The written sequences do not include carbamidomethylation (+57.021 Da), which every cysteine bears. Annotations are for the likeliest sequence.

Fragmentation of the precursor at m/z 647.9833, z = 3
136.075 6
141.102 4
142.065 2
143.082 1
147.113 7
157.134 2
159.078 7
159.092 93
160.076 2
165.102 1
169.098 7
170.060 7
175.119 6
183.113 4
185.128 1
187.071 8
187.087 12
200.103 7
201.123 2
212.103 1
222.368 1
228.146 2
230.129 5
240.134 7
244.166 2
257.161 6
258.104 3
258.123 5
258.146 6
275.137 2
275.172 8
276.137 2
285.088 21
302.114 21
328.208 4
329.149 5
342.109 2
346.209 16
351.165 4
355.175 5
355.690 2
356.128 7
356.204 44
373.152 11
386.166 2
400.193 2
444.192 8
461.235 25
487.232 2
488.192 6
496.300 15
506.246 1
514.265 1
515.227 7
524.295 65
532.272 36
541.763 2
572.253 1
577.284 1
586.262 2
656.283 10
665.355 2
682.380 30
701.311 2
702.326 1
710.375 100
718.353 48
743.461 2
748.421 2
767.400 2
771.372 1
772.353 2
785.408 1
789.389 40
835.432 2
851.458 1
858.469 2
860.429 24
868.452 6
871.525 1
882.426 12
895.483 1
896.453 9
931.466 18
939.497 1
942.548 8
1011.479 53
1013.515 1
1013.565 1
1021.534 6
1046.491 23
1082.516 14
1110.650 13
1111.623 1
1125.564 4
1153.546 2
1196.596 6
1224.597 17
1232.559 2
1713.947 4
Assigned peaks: 147.113: y1 +K, 275.172: y2 +Q, 346.209: y3 +A, 461.235: y4 +D, 532.272: y5 +A, 718.353: y6 +W, 789.389: y7 +A, 860.429: y8 +A, 931.466: y9 +A, 1046.491: y10 +D, 228.146: b2 +RA, 356.204: b3 +Q, 524.295: b5 +PA, 710.375: b6 +W, 355.690: b6++, 896.453: b7 +W, 1011.479: b8 +D, 506.246: b8++, 1082.516: b9 +A, 541.763: b9++, 1153.546: b10 +A, 577.284: b10++, 1224.597: b11 +A, 257.161: y2-H2O, 258.146: y2-NH3, 514.265: y5-H2O, 351.165: y6-NH3++, 701.311: y12-NH3++, 328.208: a3, 496.300: a5, 682.380: a6, 1125.564: a10, 1196.596: a11, 141.102: PA-CO internal, 143.082: AA internal, 159.078: DA-CO internal, 169.098: PA internal, 187.071: DA internal, 200.103: AQ internal, 230.129: AW-CO internal, 258.123: AW internal, 302.114: WD internal, 355.175: PAW internal, 373.152: WDA internal, 386.166: ADAQ internal, 444.192: WDAA internal, 488.192: WWD internal, 656.283: PAWWD internal, 159.092: imm(W)
Suggested sequence: RAQPAWWDAAAWADAQK
P(correct): 99%
Also possible: none
PTMs: none; Explained intensity: 82%; Backbone bonds with an ion: 14 of 16; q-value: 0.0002; Order taken from the database: R1-A2, P4-A5

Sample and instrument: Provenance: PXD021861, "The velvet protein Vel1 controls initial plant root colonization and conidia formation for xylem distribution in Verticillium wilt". Material from Verticillium dahliae JR2 was analysed. The sample: strain: JR2; material: mycelium; medium: potato dextrose medium; time: 72 h growth; extract: GFP-Trap affinity pull-down. Proteolytic enzyme: trypsin. Instrument: Q Exactive HF. Fragment peaks have been charge-reduced to 1+ wherever their charge could be determined.